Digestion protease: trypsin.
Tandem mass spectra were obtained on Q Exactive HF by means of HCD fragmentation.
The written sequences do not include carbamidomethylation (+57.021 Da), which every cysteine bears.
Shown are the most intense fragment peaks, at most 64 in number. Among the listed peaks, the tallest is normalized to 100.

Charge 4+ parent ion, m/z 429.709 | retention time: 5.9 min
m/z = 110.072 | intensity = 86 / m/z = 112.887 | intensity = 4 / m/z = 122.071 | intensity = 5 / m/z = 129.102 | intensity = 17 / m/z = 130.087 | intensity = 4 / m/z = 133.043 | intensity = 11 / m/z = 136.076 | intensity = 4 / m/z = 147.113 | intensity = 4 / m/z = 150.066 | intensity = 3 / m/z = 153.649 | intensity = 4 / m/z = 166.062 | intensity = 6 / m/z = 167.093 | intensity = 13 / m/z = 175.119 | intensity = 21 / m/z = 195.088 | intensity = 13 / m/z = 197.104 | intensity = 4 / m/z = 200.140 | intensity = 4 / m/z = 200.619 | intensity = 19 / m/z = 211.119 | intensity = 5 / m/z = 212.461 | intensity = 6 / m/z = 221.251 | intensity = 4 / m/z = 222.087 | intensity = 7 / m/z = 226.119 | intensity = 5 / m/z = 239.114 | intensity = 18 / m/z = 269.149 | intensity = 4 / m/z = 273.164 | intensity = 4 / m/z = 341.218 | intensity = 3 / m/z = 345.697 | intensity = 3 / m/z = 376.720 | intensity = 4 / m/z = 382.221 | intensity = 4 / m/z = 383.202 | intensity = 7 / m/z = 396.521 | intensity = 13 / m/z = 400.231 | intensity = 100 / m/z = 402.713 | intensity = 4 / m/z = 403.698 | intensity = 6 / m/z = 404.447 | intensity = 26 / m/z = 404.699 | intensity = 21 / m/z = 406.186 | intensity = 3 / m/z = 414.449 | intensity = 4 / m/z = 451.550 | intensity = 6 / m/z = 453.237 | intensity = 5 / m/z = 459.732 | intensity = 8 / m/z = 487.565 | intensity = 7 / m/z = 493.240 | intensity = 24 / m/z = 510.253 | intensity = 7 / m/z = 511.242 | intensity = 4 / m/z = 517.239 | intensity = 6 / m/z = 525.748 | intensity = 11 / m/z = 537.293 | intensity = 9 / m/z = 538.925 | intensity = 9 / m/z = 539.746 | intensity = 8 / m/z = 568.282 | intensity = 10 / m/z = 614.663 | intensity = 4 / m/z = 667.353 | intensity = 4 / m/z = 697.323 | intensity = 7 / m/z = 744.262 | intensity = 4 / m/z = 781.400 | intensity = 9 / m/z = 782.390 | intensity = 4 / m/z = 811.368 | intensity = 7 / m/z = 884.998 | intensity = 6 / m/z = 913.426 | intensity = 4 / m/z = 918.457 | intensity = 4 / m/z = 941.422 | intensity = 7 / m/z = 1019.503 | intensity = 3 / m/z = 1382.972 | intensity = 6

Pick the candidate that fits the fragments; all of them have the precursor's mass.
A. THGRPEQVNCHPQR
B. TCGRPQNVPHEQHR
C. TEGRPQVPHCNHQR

A - THGRPEQVNCHPQR. The number of matched b and y ions is 15 for A, 3 for B and 2 for C.

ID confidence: confident, 99%
What each peak is:
110.07: immonium H
133.04: immonium C(cam)
167.09: int HG-CO
175.12: y1
195.09: int HG
200.62: y3^2
211.12: a2
226.12: int PQ
239.11: b2
269.15: y4^2
382.22: y3-H2O
383.20: y3-NH3
400.23: y3
403.70: b7^2
404.45: y13^4
404.70: y13^4 13C
406.19: y6^2
453.24: b8^2
493.24: y12^3
510.25: b9^2
511.24: y8-NH3^2
537.29: y4
538.93: y13^3
697.32: y5
811.37: y6
1019.50: b9